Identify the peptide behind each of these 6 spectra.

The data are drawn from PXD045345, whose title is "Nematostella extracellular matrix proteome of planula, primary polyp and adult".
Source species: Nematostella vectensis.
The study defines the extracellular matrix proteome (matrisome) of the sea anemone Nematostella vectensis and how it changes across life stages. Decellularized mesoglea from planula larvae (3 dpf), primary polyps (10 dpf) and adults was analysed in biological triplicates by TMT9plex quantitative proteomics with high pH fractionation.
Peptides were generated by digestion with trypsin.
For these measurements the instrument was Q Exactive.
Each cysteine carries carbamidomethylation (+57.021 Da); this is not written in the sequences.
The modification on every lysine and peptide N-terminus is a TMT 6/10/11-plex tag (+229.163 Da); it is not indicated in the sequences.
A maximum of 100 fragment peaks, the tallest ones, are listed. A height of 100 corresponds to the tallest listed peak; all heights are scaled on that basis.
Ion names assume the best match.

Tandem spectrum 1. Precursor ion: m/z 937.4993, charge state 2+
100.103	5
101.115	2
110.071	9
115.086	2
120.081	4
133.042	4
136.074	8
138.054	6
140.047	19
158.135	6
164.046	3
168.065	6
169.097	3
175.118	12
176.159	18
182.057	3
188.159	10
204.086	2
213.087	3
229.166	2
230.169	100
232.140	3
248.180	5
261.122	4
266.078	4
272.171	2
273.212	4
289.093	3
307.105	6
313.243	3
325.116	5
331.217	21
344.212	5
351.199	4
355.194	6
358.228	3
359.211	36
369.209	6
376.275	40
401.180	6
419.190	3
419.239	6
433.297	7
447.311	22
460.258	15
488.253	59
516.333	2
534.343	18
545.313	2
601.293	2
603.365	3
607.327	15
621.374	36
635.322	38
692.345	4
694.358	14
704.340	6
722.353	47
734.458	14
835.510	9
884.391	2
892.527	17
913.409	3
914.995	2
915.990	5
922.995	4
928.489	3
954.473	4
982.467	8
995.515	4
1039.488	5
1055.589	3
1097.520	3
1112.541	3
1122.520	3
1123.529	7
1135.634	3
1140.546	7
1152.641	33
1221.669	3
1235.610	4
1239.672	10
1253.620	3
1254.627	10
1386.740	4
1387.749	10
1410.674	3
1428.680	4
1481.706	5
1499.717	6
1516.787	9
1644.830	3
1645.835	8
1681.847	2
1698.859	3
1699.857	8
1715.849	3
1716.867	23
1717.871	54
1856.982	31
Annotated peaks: immonium F 120.08, immonium Y 136.07, cleaved tag 230.17, int PY 261.12, a(1) 331.22, b(1) 359.21, y(1) 376.28, int PYGT 419.19, y(2) 447.31, a(2) 460.26, b(2) 488.25, y(3)-H2O 516.33, y(3) 534.34, y(4)-H2O 603.37, a(3) 607.33, y(4) 621.37, b(3) 635.32, a(4) 694.36, b(4)-H2O 704.34, b(4) 722.35, y(5) 734.46, y(6) 835.51, y(7) 892.53, precursor-H2O^2 928.49, a(6) 954.47, b(6) 982.47, b(7) 1039.49, y(8) 1055.59, a(8) 1112.54, b(8)-H2O 1122.52, b(8) 1140.55, y(9) 1152.64, y(10)-H2O 1221.67, b(9)-H2O 1235.61, y(10) 1239.67, b(9) 1253.62, y(11) 1386.74
Top candidate: EEFSPYGTISSAK
ID confidence: near certain, 99%
Mods: only the fixed ones | Protein match: Polyadenylate-binding protein (NEMVEDRAFT_v1g230864, A7SSV8) | Neutral mass: 1872.984 Da | Stretches of unproven order: none

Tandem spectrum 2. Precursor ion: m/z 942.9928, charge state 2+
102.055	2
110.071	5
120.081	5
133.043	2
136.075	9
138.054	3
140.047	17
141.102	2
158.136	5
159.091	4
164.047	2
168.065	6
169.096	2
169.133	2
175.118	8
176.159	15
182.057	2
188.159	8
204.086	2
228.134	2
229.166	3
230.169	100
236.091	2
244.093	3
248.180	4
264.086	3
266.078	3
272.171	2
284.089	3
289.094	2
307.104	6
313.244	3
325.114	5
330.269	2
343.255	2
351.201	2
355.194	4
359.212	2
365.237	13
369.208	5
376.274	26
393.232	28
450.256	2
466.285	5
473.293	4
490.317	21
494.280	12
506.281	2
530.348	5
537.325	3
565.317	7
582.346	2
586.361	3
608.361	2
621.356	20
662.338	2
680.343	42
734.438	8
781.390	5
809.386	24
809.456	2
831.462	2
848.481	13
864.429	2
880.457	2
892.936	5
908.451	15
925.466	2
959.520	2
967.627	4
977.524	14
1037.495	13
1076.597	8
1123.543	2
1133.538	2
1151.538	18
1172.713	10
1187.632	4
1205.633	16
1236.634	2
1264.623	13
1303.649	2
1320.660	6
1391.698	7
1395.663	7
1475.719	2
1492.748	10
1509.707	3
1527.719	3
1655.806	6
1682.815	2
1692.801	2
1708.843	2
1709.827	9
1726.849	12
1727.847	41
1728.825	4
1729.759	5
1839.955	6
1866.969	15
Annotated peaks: immonium E 102.06, immonium Y 136.08, int NL 228.13, cleaved tag 230.17, int EN 244.09, a(1) 365.24, y(1) 376.27, b(1) 393.23, a(2) 466.29, y(2)-NH3 473.29, y(2) 490.32, b(2) 494.28, a(3) 537.33, b(3) 565.32, y(3) 621.36, b(4)-H2O 662.34, b(4) 680.34, y(4) 734.44, a(5) 781.39, b(5) 809.39, y(5)-NH3 831.46, y(5) 848.48, a(6) 880.46, b(6) 908.45, y(6)-H2O 959.52, y(6) 977.52, b(7) 1037.50, y(7) 1076.60, a(8) 1123.54, b(8)-H2O 1133.54, b(8) 1151.54, y(8)-H2O 1187.63, y(8) 1205.63, a(9) 1236.63, b(9) 1264.62, y(9) 1320.66, y(10) 1391.70, b(10) 1395.66, y(11)-NH3 1475.72, y(11) 1492.75, b(11) 1509.71
Top candidate: YTADEVENLMNK
ID confidence: near certain, 99%
Mods: only the fixed ones | Protein match: Exocyst complex component 7 (NEMVEDRAFT_v1g83918, A7RJI8) | Neutral mass: 1883.971 Da | Stretches of unproven order: none

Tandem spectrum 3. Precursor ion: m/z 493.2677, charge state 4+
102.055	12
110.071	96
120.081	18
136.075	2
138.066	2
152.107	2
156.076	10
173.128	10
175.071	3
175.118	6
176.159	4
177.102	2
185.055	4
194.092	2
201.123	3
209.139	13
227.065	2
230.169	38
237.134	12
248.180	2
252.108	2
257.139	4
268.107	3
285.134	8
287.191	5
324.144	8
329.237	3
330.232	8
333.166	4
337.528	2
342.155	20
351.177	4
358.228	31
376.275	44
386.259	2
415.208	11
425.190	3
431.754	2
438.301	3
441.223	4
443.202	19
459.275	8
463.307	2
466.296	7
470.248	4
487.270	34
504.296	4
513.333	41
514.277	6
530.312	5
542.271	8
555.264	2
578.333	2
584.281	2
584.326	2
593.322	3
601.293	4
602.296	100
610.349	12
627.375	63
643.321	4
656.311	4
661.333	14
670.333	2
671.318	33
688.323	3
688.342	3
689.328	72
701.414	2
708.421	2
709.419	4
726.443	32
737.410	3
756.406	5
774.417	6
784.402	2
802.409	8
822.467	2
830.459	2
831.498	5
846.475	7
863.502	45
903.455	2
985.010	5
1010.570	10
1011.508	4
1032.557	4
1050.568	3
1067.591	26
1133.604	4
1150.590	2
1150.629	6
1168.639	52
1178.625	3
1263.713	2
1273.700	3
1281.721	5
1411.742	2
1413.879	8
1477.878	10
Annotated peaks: immonium E 102.06, immonium H 110.07, immonium F 120.08, int SL-CO 173.13, int SL 201.12, int HV-CO 209.14, cleaved tag 230.17, int HV 237.13, int NH 252.11, int FH-CO 257.14, int FH 285.13, b(1) 287.19, a(2) 330.23, y(6)^3 337.53, int GFH 342.16, int HVN 351.18, b(2) 358.23, y(1) 376.28, int GFHV 441.22, int TGFH 443.20, a(3) 459.28, b(3) 487.27, y(2) 513.33, b(4)-H2O 584.28, b(4) 602.30, y(3)-NH3 610.35, y(3) 627.38, a(5) 661.33, b(5)-H2O 671.32, b(5) 689.33, y(4)-NH3 709.42, y(4) 726.44, a(6) 774.42, b(6)-H2O 784.40, b(6) 802.41, y(5)-NH3 846.48, y(5) 863.50, b(7) 903.46, y(6) 1010.57, y(7)-NH3 1050.57, y(7) 1067.59, y(8)-H2O 1150.63, y(8) 1168.64, y(9)-H2O 1263.71, y(9) 1281.72
Top candidate: GAEDSLTGFHVNHK
ID confidence: near certain, 99%
Mods: only the fixed ones | Protein match: Ragulator complex protein LAMTOR1 (NEMVEDRAFT_v1g237860, A7RFI0) | Neutral mass: 1969.042 Da | Stretches of unproven order: none

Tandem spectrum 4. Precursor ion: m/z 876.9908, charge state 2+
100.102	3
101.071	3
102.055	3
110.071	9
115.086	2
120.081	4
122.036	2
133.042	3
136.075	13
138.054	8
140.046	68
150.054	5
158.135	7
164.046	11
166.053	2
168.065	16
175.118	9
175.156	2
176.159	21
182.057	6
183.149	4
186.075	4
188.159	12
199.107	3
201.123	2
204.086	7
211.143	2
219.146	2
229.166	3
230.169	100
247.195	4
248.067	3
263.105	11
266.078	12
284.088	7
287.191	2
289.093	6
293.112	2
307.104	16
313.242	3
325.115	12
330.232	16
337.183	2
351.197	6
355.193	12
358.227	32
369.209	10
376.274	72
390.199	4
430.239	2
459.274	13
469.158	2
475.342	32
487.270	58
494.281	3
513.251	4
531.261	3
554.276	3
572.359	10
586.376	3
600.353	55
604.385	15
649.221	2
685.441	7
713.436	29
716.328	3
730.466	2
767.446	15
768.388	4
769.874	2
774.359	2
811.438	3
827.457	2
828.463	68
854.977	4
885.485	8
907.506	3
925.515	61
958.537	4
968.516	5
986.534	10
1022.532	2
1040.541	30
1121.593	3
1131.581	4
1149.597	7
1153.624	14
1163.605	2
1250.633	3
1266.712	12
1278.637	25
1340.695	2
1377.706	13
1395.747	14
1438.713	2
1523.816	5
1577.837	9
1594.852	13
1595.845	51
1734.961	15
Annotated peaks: immonium Q 101.07, immonium E 102.06, immonium Y 136.08, cleaved tag 230.17, int YE 293.11, a(1) 330.23, b(1) 358.23, y(1) 376.27, a(2) 459.27, y(2) 475.34, b(2) 487.27, a(3) 572.36, y(3)-H2O 586.38, b(3) 600.35, y(3) 604.39, a(4) 685.44, b(4) 713.44, y(4) 767.45, b(5)-NH3 811.44, b(5) 828.46, b(6) 885.49, y(6)-H2O 907.51, y(6) 925.52, a(7) 958.54, b(7)-H2O 968.52, b(7) 986.53, y(7)-H2O 1022.53, y(7) 1040.54, a(8) 1121.59, b(8)-H2O 1131.58, b(8) 1149.60, y(8) 1153.62, a(9) 1250.63, y(9) 1266.71, b(9) 1278.64, b(10) 1377.71, y(10) 1395.75
Top candidate: QELIDGTYEVK
ID confidence: near certain, 99%
Mods: only the fixed ones | Protein match: DNA damage-binding protein 1 (NEMVEDRAFT_v1g241997, A7S0J1) | Neutral mass: 1751.967 Da | Stretches of unproven order: none

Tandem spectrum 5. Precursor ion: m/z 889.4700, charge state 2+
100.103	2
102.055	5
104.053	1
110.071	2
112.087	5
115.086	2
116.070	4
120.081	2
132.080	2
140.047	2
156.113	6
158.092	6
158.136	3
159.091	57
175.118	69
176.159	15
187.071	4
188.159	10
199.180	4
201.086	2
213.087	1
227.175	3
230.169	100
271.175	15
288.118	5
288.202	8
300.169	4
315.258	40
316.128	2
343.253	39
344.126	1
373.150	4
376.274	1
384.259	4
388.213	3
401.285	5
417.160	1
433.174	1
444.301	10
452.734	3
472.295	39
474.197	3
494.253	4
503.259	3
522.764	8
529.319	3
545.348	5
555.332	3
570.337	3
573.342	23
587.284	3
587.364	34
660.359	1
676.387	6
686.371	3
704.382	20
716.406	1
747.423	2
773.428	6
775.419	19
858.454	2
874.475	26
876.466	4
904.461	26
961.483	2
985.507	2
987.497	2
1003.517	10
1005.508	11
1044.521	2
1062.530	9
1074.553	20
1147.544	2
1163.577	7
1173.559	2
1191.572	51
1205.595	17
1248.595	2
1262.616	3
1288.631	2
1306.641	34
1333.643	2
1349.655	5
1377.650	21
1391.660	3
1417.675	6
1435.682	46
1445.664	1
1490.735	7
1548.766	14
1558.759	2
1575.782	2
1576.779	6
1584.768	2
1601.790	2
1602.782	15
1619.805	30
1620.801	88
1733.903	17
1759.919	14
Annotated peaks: immonium E 102.06, immonium M 104.05, immonium R-NH3 112.09, y(1)-NH3 158.09, immonium W 159.09, y(1) 175.12, int GE 187.07, int II-CO 199.18, int AE 201.09, int II 227.18, cleaved tag 230.17, y(2)-NH3 271.18, int ETG 288.12, y(2) 288.20, int WI 300.17, a(1) 315.26, int EW 316.13, b(1) 343.25, int GEW 373.15, y(3)-NH3 384.26, y(3) 401.29, int ETGE 417.16, int ETMA 433.17, a(2) 444.30, b(2) 472.30, int TGEW 474.20, a(3) 545.35, b(3)-H2O 555.33, y(4)-NH3 570.34, b(3) 573.34, y(4) 587.36, a(4) 676.39, b(4)-H2O 686.37, b(4) 704.38, y(5) 716.41, a(5) 747.42, y(6) 773.43, b(5) 775.42, y(7) 874.48, a(6) 876.47, b(6) 904.46, y(8)-H2O 985.51, b(7)-H2O 987.50, y(8) 1003.52, b(7) 1005.51, b(8)-H2O 1044.52, b(8) 1062.53, y(9) 1074.55, a(9) 1163.58, b(9)-H2O 1173.56, b(9) 1191.57, y(10) 1205.60, y(11)-H2O 1288.63, y(11) 1306.64, a(10) 1349.66, b(10) 1377.65, y(12)-H2O 1417.68, y(12) 1435.68, b(11) 1490.74
Top candidate: IETMAETGEWIIR
ID confidence: near certain, 99%
Mods: only the fixed ones | Protein match: Uncharacterized protein (NEMVEDRAFT_v1g221287, A7T2A4) | Neutral mass: 1776.925 Da | Stretches of unproven order: none

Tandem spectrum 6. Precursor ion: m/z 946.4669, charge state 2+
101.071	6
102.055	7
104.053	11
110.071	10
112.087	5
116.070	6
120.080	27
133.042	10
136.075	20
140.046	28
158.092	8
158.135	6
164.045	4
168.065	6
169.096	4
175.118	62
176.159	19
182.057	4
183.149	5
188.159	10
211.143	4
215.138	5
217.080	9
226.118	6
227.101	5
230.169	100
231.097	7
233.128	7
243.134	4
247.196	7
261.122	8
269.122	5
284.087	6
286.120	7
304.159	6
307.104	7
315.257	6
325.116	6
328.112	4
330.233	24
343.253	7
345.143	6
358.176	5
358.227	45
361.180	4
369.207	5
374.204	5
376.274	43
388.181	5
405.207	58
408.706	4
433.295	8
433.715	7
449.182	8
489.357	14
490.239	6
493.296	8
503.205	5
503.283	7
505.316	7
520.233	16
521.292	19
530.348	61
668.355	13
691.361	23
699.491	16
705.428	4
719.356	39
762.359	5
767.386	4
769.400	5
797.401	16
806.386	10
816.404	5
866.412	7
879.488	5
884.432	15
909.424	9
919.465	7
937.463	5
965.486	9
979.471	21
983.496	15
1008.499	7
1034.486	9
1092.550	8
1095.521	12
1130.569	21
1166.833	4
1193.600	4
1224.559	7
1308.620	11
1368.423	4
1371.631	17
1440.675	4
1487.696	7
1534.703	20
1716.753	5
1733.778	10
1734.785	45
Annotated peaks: immonium Q 101.07, immonium E 102.06, immonium R-NH3 112.09, immonium F 120.08, immonium Y 136.08, y(1)-NH3 158.09, y(1) 175.12, cleaved tag 230.17, y(2) 304.16, a(1) 330.23, b(1) 358.23, y(3)-NH3 388.18, y(3) 405.21, a(2) 493.30, y(4)-NH3 503.21, b(2)-H2O 503.28, y(4) 520.23, b(2) 521.29, b(3) 668.36, y(6) 762.36, a(4) 769.40, b(4) 797.40, b(5)-H2O 866.41, b(5) 884.43, y(7) 909.42, precursor-H2O^2 937.46, b(6)-H2O 965.49, b(6) 983.50, y(8) 1008.50, y(9) 1095.52, b(7) 1130.57, y(10) 1224.56, y(11) 1371.63, y(12) 1534.70
Top candidate: QYFESVFLEDTER
ID confidence: near certain, 99%
Mods: only the fixed ones | Protein match: Cullin-1 (NEMVEDRAFT_v1g189228, A7SFF7) | Neutral mass: 1890.919 Da | Stretches of unproven order: L8-E9